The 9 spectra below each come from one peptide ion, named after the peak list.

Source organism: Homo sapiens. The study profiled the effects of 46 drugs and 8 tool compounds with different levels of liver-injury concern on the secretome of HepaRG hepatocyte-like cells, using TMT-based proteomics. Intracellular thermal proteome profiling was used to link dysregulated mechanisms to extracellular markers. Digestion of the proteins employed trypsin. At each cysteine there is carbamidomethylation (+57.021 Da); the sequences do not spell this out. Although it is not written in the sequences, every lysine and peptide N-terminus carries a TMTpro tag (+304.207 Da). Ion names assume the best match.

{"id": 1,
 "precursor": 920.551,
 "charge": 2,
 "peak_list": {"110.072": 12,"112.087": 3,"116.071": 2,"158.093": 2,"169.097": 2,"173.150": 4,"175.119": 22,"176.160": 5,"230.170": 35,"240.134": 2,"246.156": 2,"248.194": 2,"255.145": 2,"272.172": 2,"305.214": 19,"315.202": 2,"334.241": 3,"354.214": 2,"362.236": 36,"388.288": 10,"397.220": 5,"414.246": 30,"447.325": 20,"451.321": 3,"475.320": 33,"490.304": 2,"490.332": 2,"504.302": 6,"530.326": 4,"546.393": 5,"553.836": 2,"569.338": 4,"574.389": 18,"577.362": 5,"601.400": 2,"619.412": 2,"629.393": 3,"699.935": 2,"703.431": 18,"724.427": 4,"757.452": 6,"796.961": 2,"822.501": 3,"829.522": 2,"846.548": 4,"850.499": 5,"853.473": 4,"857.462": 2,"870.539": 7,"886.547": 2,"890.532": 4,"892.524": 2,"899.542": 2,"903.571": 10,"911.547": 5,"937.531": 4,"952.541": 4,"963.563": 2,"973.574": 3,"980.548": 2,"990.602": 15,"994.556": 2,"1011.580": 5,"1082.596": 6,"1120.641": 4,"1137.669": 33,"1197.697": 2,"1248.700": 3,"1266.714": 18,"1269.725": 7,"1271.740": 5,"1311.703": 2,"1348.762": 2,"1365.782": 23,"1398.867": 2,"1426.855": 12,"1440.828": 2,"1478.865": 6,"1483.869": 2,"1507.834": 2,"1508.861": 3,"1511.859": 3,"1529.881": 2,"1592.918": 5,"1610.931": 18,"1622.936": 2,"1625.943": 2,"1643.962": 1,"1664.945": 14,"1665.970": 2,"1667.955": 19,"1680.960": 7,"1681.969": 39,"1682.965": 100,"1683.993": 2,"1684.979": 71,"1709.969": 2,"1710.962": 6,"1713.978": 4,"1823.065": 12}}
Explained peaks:
m/z 175.12: y1
m/z 246.16: y2
m/z 414.25: y4
m/z 846.55: y5
m/z 903.57: y6
m/z 990.60: y7
m/z 1137.67: y8
m/z 569.34: y8++
m/z 1266.71: y9
m/z 1365.78: y10
m/z 1478.87: y11
m/z 362.24: b1
m/z 475.32: b2
m/z 574.39: b3
m/z 703.43: b4
m/z 850.50: b5
m/z 937.53: b6
m/z 994.56: b7
m/z 1426.86: b8
m/z 1665.97: b11
m/z 158.09: y1-NH3
m/z 397.22: y4-NH3
m/z 829.52: y5-NH3
m/z 886.55: y6-NH3
m/z 973.57: y7-NH3
m/z 1120.64: y8-NH3
m/z 1248.70: y9-H2O
m/z 1348.76: y10-NH3
m/z 334.24: a1
m/z 447.33: a2
m/z 546.39: a3
m/z 822.50: a5
m/z 1398.87: a8
m/z 911.55: prec-H2O++
m/z 169.10: internal PA
m/z 240.13: internal PAA
m/z 490.33: internal GK
m/z 577.36: internal SGK
m/z 601.40: internal KPA
m/z 724.43: internal FSGK
m/z 112.09: imm R-NH3
m/z 305.21: tag ion
Matches:
1. GIVEFSGKPAAR, 99%
Molecular formula: C71[13C]14H140N18[15N]4O22; Monoisotopic mass: 1839.0864 Da; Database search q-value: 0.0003

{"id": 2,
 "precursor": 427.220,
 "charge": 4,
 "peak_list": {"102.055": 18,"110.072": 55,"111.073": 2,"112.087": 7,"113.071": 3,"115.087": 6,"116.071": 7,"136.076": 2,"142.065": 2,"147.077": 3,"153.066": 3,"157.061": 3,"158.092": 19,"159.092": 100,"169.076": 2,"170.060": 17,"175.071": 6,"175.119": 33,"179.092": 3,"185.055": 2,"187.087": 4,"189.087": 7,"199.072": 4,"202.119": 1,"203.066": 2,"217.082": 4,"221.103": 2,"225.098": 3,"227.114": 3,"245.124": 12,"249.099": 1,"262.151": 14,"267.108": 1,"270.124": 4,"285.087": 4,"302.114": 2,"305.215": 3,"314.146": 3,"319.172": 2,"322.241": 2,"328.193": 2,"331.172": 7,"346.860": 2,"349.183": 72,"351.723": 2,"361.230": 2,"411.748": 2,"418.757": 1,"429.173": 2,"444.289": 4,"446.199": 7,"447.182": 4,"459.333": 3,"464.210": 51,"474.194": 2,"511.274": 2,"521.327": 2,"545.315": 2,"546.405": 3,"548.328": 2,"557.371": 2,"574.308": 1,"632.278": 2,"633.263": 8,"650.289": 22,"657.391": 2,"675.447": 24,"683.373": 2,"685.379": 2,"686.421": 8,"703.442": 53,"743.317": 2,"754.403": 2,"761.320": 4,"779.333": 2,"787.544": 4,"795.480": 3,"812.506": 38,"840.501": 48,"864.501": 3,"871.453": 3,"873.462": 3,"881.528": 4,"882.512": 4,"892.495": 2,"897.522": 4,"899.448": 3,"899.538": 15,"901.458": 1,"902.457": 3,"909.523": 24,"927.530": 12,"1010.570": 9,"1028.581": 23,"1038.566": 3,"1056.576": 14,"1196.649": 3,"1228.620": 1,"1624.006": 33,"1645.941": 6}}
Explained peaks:
m/z 175.12: y1
m/z 262.15: y2
m/z 349.18: y3
m/z 464.21: y4
m/z 650.29: y5
m/z 779.33: y6
m/z 703.44: b3
m/z 840.50: b4
m/z 927.53: b5
m/z 1056.58: b6
m/z 158.09: y1-NH3
m/z 245.12: y2-NH3
m/z 331.17: y3-H2O
m/z 446.20: y4-H2O
m/z 447.18: y4-NH3
m/z 632.28: y5-H2O
m/z 633.26: y5-NH3
m/z 761.32: y6-H2O
m/z 557.37: b2-NH3
m/z 686.42: b3-NH3
m/z 411.75: b4-H2O++
m/z 909.52: b5-H2O
m/z 1038.57: b6-H2O
m/z 546.41: a2
m/z 675.45: a3
m/z 812.51: a4
m/z 899.54: a5
m/z 1028.58: a6
m/z 147.08: internal SS-CO
m/z 157.06: internal SS-H2O
m/z 175.07: internal SS
m/z 185.06: internal DS-H2O
m/z 189.09: internal SE-CO
m/z 199.07: internal SE-H2O
m/z 203.07: internal DS
m/z 217.08: internal SE
m/z 225.10: internal HS
m/z 249.10: internal EH-H2O
m/z 267.11: internal EH
m/z 302.11: internal WD
m/z 102.06: imm E
m/z 110.07: imm H
m/z 112.09: imm R-NH3
m/z 159.09: imm W
m/z 305.22: tag ion
m/z 111.07: imm H M+1
Matches:
1. RLEHSEWDSSR, 99%
Molecular formula: C66[13C]7H113N21[15N]2O24; Monoisotopic mass: 1704.8504 Da; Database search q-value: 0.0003

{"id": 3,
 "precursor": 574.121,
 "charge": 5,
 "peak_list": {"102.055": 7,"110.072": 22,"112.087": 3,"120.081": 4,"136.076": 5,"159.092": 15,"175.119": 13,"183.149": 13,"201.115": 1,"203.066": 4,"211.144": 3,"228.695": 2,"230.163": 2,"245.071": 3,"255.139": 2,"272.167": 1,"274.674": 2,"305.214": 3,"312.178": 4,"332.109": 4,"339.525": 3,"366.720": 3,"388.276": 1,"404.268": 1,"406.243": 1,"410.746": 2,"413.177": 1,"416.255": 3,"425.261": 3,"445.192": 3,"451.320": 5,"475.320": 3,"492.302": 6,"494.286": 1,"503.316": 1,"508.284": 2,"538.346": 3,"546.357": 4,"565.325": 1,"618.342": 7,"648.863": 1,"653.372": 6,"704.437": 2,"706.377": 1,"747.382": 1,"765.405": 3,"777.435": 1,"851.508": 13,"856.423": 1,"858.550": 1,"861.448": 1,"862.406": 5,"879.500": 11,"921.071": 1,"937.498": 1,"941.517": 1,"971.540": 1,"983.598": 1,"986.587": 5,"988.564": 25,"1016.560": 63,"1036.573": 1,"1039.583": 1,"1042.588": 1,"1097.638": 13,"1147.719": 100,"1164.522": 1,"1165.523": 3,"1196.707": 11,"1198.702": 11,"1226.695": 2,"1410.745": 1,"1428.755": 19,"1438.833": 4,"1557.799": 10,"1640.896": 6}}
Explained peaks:
m/z 175.12: y1
m/z 983.60: y5
m/z 492.30: y5++
m/z 1097.64: y6
m/z 1196.71: y7
m/z 1438.83: y9
m/z 777.44: y10++
m/z 1640.90: y11
m/z 274.67: b2++
m/z 366.72: b4++
m/z 879.50: b5
m/z 1016.56: b6
m/z 339.53: b6+++
m/z 1226.70: b8
m/z 1428.76: b10
m/z 1557.80: b11
m/z 704.44: y3-NH3
m/z 1410.75: b10-H2O
m/z 851.51: a5
m/z 988.56: a6
m/z 1198.70: a8
m/z 183.15: internal PL-CO
m/z 203.07: internal SD
m/z 211.14: internal PL
m/z 332.11: internal SDE
m/z 445.19: internal LSDE
m/z 102.06: imm E
m/z 110.07: imm H
m/z 112.09: imm R-NH3
m/z 120.08: imm F
m/z 136.08: imm Y
m/z 305.21: tag ion
Matches:
1. SRPSFHPLSDELVNYVNKR, 99%
Molecular formula: C116[13C]14H206N32[15N]4O36; Monoisotopic mass: 2865.5747 Da; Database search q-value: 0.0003

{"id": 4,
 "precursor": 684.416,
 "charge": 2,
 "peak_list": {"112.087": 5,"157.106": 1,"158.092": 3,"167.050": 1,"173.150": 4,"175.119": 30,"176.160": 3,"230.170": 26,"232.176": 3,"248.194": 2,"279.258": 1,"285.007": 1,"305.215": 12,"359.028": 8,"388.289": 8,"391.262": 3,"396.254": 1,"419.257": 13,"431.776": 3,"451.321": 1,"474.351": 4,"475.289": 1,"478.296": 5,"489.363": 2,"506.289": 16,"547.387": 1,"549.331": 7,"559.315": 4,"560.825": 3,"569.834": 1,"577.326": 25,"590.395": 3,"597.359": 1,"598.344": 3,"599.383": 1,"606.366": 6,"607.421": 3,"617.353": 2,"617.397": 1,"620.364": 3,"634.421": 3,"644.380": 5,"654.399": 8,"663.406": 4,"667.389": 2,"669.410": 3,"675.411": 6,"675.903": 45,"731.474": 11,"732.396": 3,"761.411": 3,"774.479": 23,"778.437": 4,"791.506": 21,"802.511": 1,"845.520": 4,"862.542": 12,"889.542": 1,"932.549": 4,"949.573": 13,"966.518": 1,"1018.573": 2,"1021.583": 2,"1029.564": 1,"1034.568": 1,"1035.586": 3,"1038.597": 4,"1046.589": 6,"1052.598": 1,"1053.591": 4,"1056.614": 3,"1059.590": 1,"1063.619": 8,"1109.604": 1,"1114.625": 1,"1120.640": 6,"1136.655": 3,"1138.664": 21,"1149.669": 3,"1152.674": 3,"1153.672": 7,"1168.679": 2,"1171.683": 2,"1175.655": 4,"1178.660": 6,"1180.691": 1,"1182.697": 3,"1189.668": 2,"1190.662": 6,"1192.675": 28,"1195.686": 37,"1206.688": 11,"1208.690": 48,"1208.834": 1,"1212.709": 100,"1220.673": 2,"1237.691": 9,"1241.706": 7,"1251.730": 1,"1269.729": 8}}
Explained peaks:
m/z 175.12: y1
m/z 607.42: y2
m/z 791.51: y4
m/z 396.25: y4++
m/z 862.54: y5
m/z 431.78: y5++
m/z 949.57: y6
m/z 475.29: y6++
m/z 419.26: b1
m/z 506.29: b2
m/z 577.33: b3
m/z 761.41: b5
m/z 597.36: b6++
m/z 158.09: y1-NH3
m/z 590.40: y2-NH3
m/z 774.48: y4-NH3
m/z 845.52: y5-NH3
m/z 932.55: y6-NH3
m/z 559.32: b3-H2O
m/z 391.26: a1
m/z 478.30: a2
m/z 549.33: a3
m/z 675.41: prec-H2O++
m/z 675.90: prec-NH3++
m/z 599.38: internal PSK-H2O
m/z 617.40: internal PSK
m/z 112.09: imm R-NH3
m/z 305.22: tag ion
Matches:
1. NSAPSKR, 95%
Molecular formula: C46[13C]14H104N14[15N]4O17; Monoisotopic mass: 1366.8178 Da; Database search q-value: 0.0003

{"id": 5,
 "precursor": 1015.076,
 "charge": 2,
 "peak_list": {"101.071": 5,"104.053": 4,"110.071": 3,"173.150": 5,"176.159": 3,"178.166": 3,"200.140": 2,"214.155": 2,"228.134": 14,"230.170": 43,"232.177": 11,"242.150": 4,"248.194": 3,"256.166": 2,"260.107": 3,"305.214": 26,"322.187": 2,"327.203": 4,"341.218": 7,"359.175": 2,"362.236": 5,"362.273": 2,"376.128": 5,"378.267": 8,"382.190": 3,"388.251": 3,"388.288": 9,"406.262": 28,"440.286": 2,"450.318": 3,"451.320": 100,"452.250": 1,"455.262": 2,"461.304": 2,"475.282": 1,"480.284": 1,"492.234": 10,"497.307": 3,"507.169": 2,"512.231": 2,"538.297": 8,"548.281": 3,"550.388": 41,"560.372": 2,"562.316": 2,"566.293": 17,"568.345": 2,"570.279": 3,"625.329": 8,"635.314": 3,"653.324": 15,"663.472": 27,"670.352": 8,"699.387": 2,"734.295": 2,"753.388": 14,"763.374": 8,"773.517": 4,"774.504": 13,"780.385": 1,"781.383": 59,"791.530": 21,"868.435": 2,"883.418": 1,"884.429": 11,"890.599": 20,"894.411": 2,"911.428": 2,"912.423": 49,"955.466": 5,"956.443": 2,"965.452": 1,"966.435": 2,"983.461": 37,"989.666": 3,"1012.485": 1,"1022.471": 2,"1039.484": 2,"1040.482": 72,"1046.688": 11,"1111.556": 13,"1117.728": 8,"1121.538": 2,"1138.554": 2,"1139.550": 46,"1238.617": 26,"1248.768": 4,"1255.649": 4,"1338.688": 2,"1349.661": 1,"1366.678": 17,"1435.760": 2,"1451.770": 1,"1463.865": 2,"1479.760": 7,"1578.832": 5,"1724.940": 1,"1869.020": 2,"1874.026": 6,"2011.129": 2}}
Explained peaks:
m/z 451.32: y1
m/z 550.39: y2
m/z 663.47: y3
m/z 791.53: y4
m/z 890.60: y5
m/z 989.67: y6
m/z 1046.69: y7
m/z 1117.73: y8
m/z 1248.77: y9
m/z 1463.87: y11
m/z 406.26: b1
m/z 566.29: b2
m/z 653.32: b3
m/z 781.38: b4
m/z 912.42: b5
m/z 983.46: b6
m/z 1040.48: b7
m/z 1139.55: b8
m/z 1238.62: b9
m/z 1366.68: b10
m/z 1479.76: b11
m/z 1578.83: b12
m/z 773.52: y4-H2O
m/z 774.50: y4-NH3
m/z 548.28: b2-H2O
m/z 635.31: b3-H2O
m/z 763.37: b4-H2O
m/z 894.41: b5-H2O
m/z 965.45: b6-H2O
m/z 966.44: b6-NH3
m/z 1022.47: b7-H2O
m/z 1121.54: b8-H2O
m/z 1349.66: b10-NH3
m/z 378.27: a1
m/z 538.30: a2
m/z 625.33: a3
m/z 753.39: a4
m/z 884.43: a5
m/z 955.47: a6
m/z 1012.49: a7
m/z 1111.56: a8
m/z 1338.69: a10
m/z 1451.77: a11
m/z 200.14: internal VQ-CO
m/z 214.16: internal QL-CO
m/z 228.13: internal VQ
m/z 242.15: internal QL
m/z 256.17: internal GVV
m/z 260.11: internal QM
m/z 327.20: internal VVQ
m/z 341.22: internal VQL
m/z 359.18: internal MAGV
m/z 376.13: internal CSQ
m/z 440.29: internal VVQL
m/z 507.17: internal CSQM
m/z 101.07: imm Q
m/z 104.05: imm M
m/z 305.21: tag ion
Matches:
1. TCSQMAGVVQLVK, 99%
Molecular formula: C75[13C]14H155N19[15N]4O25S2; Monoisotopic mass: 2028.1357 Da; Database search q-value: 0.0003

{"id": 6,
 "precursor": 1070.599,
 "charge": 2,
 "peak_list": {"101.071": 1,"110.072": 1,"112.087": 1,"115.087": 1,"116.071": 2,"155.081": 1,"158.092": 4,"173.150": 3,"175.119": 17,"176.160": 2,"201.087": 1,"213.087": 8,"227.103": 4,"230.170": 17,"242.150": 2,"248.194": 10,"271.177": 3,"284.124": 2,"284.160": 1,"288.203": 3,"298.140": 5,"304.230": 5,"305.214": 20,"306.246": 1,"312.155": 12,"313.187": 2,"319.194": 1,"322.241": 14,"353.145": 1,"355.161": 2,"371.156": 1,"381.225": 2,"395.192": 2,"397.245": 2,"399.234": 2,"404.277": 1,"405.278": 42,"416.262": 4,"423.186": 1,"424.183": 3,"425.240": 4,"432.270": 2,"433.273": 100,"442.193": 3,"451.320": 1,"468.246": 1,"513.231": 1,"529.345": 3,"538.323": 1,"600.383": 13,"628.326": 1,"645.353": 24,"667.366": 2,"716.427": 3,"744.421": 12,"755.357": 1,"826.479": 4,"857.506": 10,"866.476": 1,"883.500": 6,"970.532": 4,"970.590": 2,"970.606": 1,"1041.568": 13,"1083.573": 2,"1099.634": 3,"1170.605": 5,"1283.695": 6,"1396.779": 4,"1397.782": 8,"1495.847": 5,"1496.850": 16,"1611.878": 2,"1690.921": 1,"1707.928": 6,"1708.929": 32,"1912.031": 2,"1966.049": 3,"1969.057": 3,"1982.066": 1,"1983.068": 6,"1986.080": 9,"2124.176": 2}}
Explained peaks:
m/z 175.12: y1
m/z 288.20: y2
m/z 416.26: y3
m/z 529.35: y4
m/z 600.38: y5
m/z 826.48: y7
m/z 883.50: y8
m/z 970.53: y9
m/z 1041.57: y10
m/z 1170.61: y11
m/z 1283.70: y12
m/z 1396.78: y13
m/z 1495.85: y14
m/z 1707.93: y16
m/z 433.27: b1
m/z 645.35: b3
m/z 744.42: b4
m/z 857.51: b5
m/z 970.59: b6
m/z 1099.63: b7
m/z 158.09: y1-NH3
m/z 271.18: y2-NH3
m/z 399.23: y3-NH3
m/z 866.48: y8-NH3
m/z 628.33: b3-NH3
m/z 405.28: a1
m/z 716.43: a4
m/z 155.08: internal GP
m/z 201.09: internal EA
m/z 213.09: internal PD
m/z 227.10: internal PE
m/z 242.15: internal IQ
m/z 284.12: internal GPE
m/z 298.14: internal PEA
m/z 312.16: internal PDV
m/z 313.19: internal AIQ
m/z 355.16: internal GPEA
m/z 371.16: internal SGPE
m/z 425.24: internal PDVI
m/z 538.32: internal PDVIL
m/z 667.37: internal PDVILE
m/z 101.07: imm Q
m/z 112.09: imm R-NH3
m/z 305.21: tag ion
Matches:
1. QPDVILEASGPEAIQIR, 99%
Molecular formula: C88[13C]7H159N23[15N]2O30; Monoisotopic mass: 2139.1860 Da; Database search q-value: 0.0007

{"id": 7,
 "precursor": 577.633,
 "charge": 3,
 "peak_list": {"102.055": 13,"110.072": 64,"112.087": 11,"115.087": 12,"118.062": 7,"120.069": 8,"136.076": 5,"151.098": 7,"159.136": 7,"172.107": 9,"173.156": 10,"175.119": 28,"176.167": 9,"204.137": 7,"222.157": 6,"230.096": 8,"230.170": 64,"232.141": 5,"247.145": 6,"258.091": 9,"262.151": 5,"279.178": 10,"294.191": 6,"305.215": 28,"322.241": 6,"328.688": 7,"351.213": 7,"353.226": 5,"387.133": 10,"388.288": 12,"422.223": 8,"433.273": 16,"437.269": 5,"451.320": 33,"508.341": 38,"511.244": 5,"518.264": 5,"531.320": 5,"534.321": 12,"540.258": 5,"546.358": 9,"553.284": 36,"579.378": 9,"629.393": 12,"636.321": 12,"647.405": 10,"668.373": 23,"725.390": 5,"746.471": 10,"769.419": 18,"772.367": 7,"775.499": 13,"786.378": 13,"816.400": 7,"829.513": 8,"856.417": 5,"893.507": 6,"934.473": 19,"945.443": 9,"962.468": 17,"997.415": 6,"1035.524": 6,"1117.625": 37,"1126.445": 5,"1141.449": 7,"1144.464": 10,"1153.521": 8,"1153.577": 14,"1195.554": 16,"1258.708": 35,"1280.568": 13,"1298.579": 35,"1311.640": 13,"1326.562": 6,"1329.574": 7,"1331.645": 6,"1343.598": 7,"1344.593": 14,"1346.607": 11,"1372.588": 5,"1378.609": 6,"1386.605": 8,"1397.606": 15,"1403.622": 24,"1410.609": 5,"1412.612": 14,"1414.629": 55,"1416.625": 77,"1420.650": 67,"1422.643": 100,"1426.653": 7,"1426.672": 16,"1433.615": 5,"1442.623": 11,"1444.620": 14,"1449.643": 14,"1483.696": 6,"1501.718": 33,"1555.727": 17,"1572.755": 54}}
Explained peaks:
m/z 451.32: y1
m/z 508.34: y2
m/z 668.37: y3
m/z 769.42: y4
m/z 1311.64: y8
m/z 962.47: b5
m/z 1280.57: b8
m/z 328.69: b3-NH3++
m/z 816.40: b4-NH3
m/z 945.44: b5-NH3
m/z 934.47: a5
m/z 102.06: imm E
m/z 112.09: imm R-NH3
m/z 305.22: tag ion
Matches:
1. DRPCETCGK, 90%
Molecular formula: C58[13C]14H121N17[15N]4O23S2; Monoisotopic mass: 1729.8737 Da; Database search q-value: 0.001

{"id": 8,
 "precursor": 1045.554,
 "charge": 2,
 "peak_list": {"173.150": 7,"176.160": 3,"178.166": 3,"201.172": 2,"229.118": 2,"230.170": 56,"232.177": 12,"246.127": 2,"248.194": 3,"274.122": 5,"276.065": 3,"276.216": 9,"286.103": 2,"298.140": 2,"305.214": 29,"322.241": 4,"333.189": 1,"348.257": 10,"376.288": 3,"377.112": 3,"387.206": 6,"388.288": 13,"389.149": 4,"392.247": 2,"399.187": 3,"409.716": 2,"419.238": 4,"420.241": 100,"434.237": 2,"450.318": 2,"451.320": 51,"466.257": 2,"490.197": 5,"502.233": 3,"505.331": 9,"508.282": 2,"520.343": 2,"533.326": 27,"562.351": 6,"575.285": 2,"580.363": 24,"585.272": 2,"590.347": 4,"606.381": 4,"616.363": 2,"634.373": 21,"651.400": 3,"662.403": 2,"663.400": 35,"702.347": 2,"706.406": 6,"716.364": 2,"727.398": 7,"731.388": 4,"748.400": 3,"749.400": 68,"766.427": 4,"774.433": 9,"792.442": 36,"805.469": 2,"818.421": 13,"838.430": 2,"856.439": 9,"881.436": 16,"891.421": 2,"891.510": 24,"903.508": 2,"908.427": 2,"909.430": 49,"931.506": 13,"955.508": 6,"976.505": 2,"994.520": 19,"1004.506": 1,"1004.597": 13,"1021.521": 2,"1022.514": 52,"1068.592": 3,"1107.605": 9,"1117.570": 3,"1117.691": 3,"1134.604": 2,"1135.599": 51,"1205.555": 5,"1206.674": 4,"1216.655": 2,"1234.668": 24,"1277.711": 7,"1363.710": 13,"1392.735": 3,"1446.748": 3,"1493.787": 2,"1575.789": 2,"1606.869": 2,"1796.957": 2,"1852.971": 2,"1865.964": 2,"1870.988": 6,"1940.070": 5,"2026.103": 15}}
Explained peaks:
m/z 451.32: y1
m/z 580.36: y2
m/z 727.40: y3
m/z 856.44: y4
m/z 955.51: y5
m/z 1068.59: y6
m/z 420.24: b1
m/z 533.33: b2
m/z 634.37: b3
m/z 749.40: b4
m/z 909.43: b5
m/z 1022.51: b6
m/z 1135.60: b7
m/z 1234.67: b8
m/z 1363.71: b9
m/z 562.35: y2-H2O
m/z 663.40: y3-CH4SO
m/z 792.44: y4-CH4SO
m/z 838.43: y4-H2O
m/z 891.51: y5-CH4SO
m/z 1004.60: y6-CH4SO
m/z 1277.71: y8-CH4SO
m/z 1392.74: y9-CH4SO
m/z 1493.79: y10-CH4SO
m/z 1606.87: y11-CH4SO
m/z 616.36: b3-H2O
m/z 731.39: b4-H2O
m/z 891.42: b5-H2O
m/z 1004.51: b6-H2O
m/z 1216.66: b8-H2O
m/z 1446.75: b10-CH4SO
m/z 1575.79: b11-CH4SO
m/z 392.25: a1
m/z 505.33: a2
m/z 606.38: a3
m/z 881.44: a5
m/z 994.52: a6
m/z 1107.61: a7
m/z 1206.67: a8
m/z 229.12: internal VE
m/z 246.13: internal CL-CO
m/z 274.12: internal CL
m/z 276.07: internal DC
m/z 377.11: internal TDC
m/z 387.21: internal CLL
m/z 389.15: internal DCL
m/z 490.20: internal LTDC
m/z 502.23: internal DCLL
m/z 305.21: tag ion
Matches:
1. DLTDCLLVEM[Oxidation]EK, 99%
Molecular formula: C77[13C]14H154N16[15N]4O30S2; Monoisotopic mass: 2089.0932 Da; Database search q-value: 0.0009

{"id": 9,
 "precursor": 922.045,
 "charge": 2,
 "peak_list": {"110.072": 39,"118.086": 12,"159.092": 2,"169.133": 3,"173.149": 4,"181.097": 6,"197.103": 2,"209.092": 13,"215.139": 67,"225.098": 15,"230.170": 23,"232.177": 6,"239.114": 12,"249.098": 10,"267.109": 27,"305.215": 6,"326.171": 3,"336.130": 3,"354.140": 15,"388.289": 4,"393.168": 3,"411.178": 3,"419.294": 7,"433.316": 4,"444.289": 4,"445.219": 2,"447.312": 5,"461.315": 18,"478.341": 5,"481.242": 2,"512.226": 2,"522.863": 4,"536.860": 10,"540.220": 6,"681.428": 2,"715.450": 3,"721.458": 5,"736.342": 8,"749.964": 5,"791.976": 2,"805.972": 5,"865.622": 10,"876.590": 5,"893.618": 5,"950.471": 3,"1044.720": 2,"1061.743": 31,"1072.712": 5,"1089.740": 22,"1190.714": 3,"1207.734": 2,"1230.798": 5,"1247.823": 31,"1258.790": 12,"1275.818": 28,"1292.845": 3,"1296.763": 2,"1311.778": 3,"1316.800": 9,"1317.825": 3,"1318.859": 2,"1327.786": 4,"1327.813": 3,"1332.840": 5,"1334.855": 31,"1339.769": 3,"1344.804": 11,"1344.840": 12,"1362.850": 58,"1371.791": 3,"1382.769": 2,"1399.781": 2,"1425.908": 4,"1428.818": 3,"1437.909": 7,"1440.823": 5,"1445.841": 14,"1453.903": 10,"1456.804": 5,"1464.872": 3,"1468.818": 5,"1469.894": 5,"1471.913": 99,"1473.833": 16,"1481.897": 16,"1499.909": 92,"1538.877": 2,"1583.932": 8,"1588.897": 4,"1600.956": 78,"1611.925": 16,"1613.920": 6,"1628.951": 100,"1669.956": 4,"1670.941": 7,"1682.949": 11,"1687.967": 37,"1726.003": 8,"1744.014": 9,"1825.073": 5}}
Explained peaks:
m/z 118.09: y1
m/z 215.14: y2
m/z 481.24: y4
m/z 950.47: y8
m/z 1382.77: y9
m/z 461.32: b1
m/z 893.62: b2
m/z 1089.74: b4
m/z 1275.82: b5
m/z 1362.85: b6
m/z 1499.91: b7
m/z 1628.95: b8
m/z 1726.00: b9
m/z 326.17: y3-H2O
m/z 736.34: y6-H2O
m/z 876.59: b2-NH3
m/z 1072.71: b4-NH3
m/z 1258.79: b5-NH3
m/z 1344.84: b6-H2O
m/z 1481.90: b7-H2O
m/z 1611.93: b8-NH3
m/z 805.97: b8-H2O++
m/z 865.62: a2
m/z 1061.74: a4
m/z 1247.82: a5
m/z 1334.86: a6
m/z 1471.91: a7
m/z 1600.96: a8
m/z 197.10: internal SH-CO
m/z 225.10: internal SH
m/z 239.11: internal HE-CO
m/z 249.10: internal HE-H2O
m/z 267.11: internal HE
m/z 336.13: internal SHE-H2O
m/z 354.14: internal SHE
m/z 393.17: internal WSH-H2O
m/z 411.18: internal WSH
m/z 540.22: internal WSHE
m/z 110.07: imm H
m/z 159.09: imm W
m/z 305.22: tag ion
Matches:
1. RKPVWSHEPV, 99%
Molecular formula: C73[13C]14H137N19[15N]4O20; Monoisotopic mass: 1842.0761 Da; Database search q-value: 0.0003